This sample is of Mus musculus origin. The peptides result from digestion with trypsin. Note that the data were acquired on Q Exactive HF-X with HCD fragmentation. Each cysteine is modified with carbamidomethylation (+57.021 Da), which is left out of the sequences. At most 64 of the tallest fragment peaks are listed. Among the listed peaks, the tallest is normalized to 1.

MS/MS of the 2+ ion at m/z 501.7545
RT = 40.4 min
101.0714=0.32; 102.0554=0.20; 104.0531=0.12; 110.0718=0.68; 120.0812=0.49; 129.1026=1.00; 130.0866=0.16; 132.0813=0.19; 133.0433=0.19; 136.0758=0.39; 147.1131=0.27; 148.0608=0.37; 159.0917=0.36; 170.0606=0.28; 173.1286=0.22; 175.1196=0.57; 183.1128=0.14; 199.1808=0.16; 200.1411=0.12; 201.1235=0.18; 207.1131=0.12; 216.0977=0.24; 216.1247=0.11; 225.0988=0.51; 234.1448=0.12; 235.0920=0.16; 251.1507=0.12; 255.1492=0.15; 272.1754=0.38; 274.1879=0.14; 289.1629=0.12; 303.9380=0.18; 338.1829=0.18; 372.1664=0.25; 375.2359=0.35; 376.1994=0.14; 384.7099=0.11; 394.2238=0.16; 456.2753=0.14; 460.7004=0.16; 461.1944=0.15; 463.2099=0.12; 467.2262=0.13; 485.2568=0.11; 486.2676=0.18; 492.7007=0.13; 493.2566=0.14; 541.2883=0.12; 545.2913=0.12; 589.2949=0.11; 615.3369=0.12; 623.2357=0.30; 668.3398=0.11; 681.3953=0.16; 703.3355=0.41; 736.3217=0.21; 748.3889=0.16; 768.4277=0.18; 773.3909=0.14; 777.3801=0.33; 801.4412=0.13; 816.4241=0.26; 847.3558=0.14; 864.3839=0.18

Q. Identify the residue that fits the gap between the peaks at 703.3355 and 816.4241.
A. The peaks are 113.0886 apart, matching leucine or isoleucine (L/I) with residue mass 113.0841.

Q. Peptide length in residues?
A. Peptide length = 8 residues.

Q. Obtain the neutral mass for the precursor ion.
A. First m/z − 1.00728, then × 2: 1001.494 Da.

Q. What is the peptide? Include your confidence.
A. {"WIRPQSSE": "99%"}

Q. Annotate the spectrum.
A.
148.0608	y(1) +E
235.0920	y(2) +S
703.3355	y(6)
816.4241	y(7) +I
456.2753	b(3) +WIR
681.3953	b(5) +PQ
768.4277	b(6) +S
384.7099	b(6)++
376.1994	b(6)-NH3++
272.1754	a(2)
101.0714	immonium Q
102.0554	immonium E
159.0917	immonium W

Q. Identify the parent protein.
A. Zinc finger CCCH domain-containing protein 14 (Zc3h14, Q8BJ05), residues 728 to 735.